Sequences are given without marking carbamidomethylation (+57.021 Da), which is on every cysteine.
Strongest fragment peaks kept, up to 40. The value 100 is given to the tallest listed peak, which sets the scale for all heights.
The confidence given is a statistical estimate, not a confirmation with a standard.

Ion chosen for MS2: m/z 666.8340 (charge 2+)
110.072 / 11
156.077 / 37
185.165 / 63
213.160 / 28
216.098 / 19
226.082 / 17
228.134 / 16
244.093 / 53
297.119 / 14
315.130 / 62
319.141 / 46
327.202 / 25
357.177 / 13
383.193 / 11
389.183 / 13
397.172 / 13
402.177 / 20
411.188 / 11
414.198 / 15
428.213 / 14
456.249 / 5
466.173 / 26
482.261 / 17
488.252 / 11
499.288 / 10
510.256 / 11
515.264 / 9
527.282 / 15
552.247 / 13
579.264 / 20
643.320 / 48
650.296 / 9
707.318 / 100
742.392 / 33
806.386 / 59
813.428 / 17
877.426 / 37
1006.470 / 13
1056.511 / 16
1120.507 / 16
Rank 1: VLNEAVGALM(ox)YH
Match probability: 99%
Elemental formula: C59H93N15O18S
Calculated mass: 1331.6544 Da
Explained intensity: 94%
Bond coverage: 10 of 11
Protein match: C-terminal-binding protein 1 (CTBP1, Q13363)
Protein's organism: Homo sapiens
Residues the ladder does not order: V1-L2
Assignments:
707.318 y6
185.165 a2
315.130 int NEA
806.386 y7
244.093 int NE
643.320 y6-CH4SO
319.141 y2
156.077 y1
877.426 y8
742.392 y7-CH4SO
213.160 b2
466.173 y3
327.202 b3
579.264 y4
402.177 y3-CH4SO
216.098 int NE-CO
226.082 int NE-H2O
813.428 y8-CH4SO
1120.507 y10
1056.511 y10-CH4SO
228.134 int LN
414.198 int NEAV
527.282 b5
297.119 int NEA-H2O
428.213 int LNEA
1006.470 y9
389.183 int GALM(ox)
552.247 y10-NH3++
357.177 int LNE
510.256 b5-NH3
110.072 H immonium
499.288 a5
650.296 y5
515.264 y4-CH4SO
456.249 b4

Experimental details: Sample source (organism): Homo sapiens. Fragmented using HCD.